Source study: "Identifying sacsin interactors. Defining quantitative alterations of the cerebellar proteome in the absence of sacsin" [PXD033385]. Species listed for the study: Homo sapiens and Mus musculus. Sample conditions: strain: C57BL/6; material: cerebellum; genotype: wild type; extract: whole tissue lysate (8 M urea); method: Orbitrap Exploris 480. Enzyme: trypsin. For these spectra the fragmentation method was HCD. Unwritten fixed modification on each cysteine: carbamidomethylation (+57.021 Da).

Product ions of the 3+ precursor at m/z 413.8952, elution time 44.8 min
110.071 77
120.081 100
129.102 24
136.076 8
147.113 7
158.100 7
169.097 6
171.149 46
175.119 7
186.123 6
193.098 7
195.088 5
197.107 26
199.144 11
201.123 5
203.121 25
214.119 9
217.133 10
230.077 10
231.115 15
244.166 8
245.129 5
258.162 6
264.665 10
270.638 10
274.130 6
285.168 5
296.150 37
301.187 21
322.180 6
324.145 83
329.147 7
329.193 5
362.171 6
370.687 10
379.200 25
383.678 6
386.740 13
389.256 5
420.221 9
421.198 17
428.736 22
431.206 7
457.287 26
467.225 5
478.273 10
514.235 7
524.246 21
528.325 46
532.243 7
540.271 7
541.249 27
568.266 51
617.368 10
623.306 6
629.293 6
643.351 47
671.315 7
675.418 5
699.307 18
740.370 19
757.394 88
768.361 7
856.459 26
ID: KFIIDVGYER (confidence 90%)
Modifications: none
Monoisotopic mass: 1238.6659 Da
Bond coverage: 5 of 9
Organism: Mus musculus
Order not shown by the fragments: K1-I3, I4-D5, Y8-E9
Fragment assignments: 120.081 = F immonium, 136.076 = Y immonium, 175.119 = y1, 186.123 = b3-18^2, 258.162 = b2-18, 389.256 = b3, 467.225 = y3, 524.246 = y4, 617.368 = b5, 623.306 = y5
Further peaks fit a co-eluting peptide: HWPFMVVNDAGRPK [z=4] - 147.113 = y1, 244.166 = y2, 324.145 = b2, 421.198 = b3, 457.287 = y4, 528.325 = y5, 568.266 = b4, 643.351 = y6, 699.307 = b5, 757.394 = y7, 856.459 = y8